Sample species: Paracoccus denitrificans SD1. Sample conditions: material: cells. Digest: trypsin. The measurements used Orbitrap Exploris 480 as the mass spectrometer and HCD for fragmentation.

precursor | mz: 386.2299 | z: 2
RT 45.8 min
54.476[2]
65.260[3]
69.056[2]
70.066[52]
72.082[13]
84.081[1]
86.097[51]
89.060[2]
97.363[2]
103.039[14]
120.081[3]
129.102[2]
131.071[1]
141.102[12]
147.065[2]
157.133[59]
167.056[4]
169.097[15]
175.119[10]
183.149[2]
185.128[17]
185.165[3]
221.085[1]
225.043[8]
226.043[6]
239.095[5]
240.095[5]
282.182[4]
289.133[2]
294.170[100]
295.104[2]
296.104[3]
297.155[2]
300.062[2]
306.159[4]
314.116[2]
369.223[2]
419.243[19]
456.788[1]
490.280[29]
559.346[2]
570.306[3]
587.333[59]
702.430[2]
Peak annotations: y1 +R (175.12) | y2 +M (306.16) | y3 +L (419.24) | y4 +A (490.28) | y5 +P (587.33) | y5^2 (294.17) | b2 +AL (185.13) | b3 +P (282.18) | y2-NH3 (289.13) | y5-NH3 (570.31) | a2 (157.13) | int(PA-CO) (141.10) | int(PA) (169.10) | P immonium (70.07) | L/I immonium (86.10)
Peptide matches: {"ALPALMR": "99%"}
Formula: C34H62N10O8S | Calculated monoisotopic mass: 770.4473 Da | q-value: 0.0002 | Measured neutral mass: 770.445 Da